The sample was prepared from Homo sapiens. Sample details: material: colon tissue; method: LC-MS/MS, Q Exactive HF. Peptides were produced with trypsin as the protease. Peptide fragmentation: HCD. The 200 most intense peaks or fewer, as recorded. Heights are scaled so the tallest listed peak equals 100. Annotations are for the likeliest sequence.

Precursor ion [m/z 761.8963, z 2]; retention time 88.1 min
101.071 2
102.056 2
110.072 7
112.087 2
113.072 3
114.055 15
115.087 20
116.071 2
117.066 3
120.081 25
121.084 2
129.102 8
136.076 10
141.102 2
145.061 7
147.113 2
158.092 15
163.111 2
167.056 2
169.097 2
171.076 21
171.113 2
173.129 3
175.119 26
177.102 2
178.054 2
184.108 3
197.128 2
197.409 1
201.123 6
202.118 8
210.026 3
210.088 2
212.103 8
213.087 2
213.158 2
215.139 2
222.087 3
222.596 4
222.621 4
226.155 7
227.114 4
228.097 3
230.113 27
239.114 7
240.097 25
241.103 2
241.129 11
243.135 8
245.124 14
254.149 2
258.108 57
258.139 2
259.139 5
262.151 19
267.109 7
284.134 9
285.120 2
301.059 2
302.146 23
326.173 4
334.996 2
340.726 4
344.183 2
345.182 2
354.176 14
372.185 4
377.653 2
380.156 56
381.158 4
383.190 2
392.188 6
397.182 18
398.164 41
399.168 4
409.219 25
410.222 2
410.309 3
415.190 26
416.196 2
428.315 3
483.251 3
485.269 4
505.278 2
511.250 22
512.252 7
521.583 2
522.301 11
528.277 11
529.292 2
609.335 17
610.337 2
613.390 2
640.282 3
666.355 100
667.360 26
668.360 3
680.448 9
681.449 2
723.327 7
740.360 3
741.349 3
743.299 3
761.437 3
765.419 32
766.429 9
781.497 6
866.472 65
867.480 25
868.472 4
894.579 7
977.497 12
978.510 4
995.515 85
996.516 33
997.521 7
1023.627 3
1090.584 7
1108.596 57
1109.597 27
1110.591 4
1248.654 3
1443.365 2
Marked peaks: y1 175.119; y2 262.151; y3 409.219; y4 522.301; y5 609.335; y6 666.355; y7 765.419; y8 866.472; y9 995.515; y10 1108.596; y1-NH3 158.092; y2-NH3 245.124; y3-NH3 392.188; y4-NH3 505.278; y9-H2O 977.497; y10-H2O 1090.584; b7-NH3 741.349; internal GS-CO 117.066; internal GS 145.061; internal TV-CO 173.129; internal TV 201.123; internal LE-CO 215.139; internal LE 243.135; internal LET-H2O 326.173; internal LET 344.183; E immonium 102.056; R-NH3 immonium 112.087; F immonium 120.081; F immonium+i 121.084; y3+i 410.222; y5+i 610.337; y6+i 667.360; y6+2i 668.360; y7+i 766.429; y8+i 867.480; y9+i 996.516; y9+2i 997.521; y10+i 1109.597; y10+2i 1110.591
Assignment: [+43.0058]-AGSRLETVGSIFSR - 0.90
Monoisotopic mass: 1521.7900 Da
Protein's organism: Homo sapiens
Neutral mass: 1521.778 Da